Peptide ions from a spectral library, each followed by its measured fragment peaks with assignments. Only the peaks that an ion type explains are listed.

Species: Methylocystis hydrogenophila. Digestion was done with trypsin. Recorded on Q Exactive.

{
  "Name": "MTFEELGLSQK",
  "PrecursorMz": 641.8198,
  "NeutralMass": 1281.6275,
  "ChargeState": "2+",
  "x": [104.053, 120.081, 129.102, 147.113, 205.100, 215.085, 221.128, 233.096, 249.124, 277.118, 362.153, 532.309, 645.393, 774.436, 903.478, 1050.547, 1151.596],
  "i": [54, 100, 26, 22, 53, 24, 20, 36, 25, 20, 17, 44, 27, 35, 44, 60, 21],
  "annotation": ["Imm-M", "Imm-F", "y1-H2O", "y1", "a2", "b2-H2O", "int TF-CO", "b2", "int TF", "int FE", "b3-H2O", "y5", "y6", "y7", "y8", "y9", "y10"]
}
Reliability: 99%

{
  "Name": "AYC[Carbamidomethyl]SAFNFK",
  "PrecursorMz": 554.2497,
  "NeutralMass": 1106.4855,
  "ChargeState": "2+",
  "x": [129.102, 133.043, 136.076, 147.113, 207.113, 235.108, 294.181, 408.224, 626.329, 713.362, 873.393],
  "i": [10, 40, 100, 12, 97, 17, 11, 15, 13, 36, 44],
  "annotation": ["y1-H2O", "Imm-C(cam)", "Imm-Y", "y1", "a2", "b2", "y2", "y3", "y5", "y6", "y7"]
}
Reliability: 99%

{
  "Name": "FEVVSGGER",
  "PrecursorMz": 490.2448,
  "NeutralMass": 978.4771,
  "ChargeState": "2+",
  "x": [72.081, 84.045, 102.055, 120.081, 175.119, 249.123, 277.118, 376.186, 418.204, 505.236, 604.305, 703.373, 832.418],
  "i": [51, 10, 16, 92, 21, 74, 100, 19, 16, 58, 63, 82, 13],
  "annotation": ["Imm-V", "Imm-E-H2O", "Imm-E", "Imm-F", "y1", "a2", "b2", "b3", "y4", "y5", "y6", "y7", "y8"]
}
Reliability: 99%

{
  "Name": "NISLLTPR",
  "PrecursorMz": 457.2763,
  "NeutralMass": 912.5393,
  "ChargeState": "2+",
  "x": [70.066, 86.097, 87.056, 173.129, 175.119, 183.113, 200.139, 201.123, 211.107, 228.134, 255.145, 272.172, 297.155, 314.207, 315.165, 356.194, 373.219, 410.240, 415.254, 468.293, 486.303, 599.387, 668.404, 686.419],
  "i": [1, 36, 2, 3, 2, 11, 100, 2, 2, 19, 7, 6, 7, 2, 4, 2, 7, 2, 1, 2, 13, 14, 3, 82],
  "annotation": ["Imm-P", "Imm-L/I", "a1", "int IS-CO", "y1", "int IS-H2O", "a2", "int IS", "b2-NH3", "b2", "y2-NH3", "y2", "b3-H2O", "int ISL", "b3", "y3-NH3", "y3", "b4-H2O", "int SLLT", "y4-H2O", "y4", "y5", "y6-H2O", "y6"]
}
Reliability: 99%